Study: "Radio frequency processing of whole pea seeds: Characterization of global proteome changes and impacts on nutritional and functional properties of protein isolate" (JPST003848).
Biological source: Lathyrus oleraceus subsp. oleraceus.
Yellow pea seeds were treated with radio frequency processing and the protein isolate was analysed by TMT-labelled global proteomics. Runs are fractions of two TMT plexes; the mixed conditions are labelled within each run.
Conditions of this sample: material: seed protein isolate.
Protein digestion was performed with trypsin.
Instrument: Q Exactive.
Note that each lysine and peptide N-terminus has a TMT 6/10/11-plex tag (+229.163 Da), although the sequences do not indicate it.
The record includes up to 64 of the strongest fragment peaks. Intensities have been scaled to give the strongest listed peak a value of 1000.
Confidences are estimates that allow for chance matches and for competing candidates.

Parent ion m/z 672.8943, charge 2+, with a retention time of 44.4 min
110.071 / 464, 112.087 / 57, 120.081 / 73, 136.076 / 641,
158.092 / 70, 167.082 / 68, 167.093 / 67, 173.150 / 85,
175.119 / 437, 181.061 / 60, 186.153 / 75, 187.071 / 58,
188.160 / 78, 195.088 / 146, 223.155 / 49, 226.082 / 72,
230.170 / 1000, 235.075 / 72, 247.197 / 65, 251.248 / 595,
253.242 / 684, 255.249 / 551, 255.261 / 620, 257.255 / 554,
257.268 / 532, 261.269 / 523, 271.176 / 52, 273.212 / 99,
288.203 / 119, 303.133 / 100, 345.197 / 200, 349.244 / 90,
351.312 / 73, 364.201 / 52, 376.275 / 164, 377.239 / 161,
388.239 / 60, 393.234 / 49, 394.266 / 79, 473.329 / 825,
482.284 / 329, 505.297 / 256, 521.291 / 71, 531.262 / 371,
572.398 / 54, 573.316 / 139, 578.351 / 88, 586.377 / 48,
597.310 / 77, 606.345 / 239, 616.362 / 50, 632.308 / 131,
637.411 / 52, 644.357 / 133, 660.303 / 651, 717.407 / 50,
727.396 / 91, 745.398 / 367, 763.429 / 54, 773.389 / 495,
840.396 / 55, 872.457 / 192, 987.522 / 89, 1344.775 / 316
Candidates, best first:
#1 DADEIVPK (firm)
Mods: only the fixed ones
Molecular formula: C54[13C]8H103N11[15N]2O19
Mass error: +2.8 ppm
Measured neutral mass: 1343.774 Da
Order not shown by the fragments: A2-D3
Peak assignments: cleaved tag = 230.170, b1 = 345.197, y1 = 376.275, a2 = 388.239, y2 = 473.329, b3 = 531.262, y3 = 572.398, a4 = 632.308, b4 = 660.303, a5 = 745.398, b5 = 773.389, b6 = 872.457, prec = 1344.775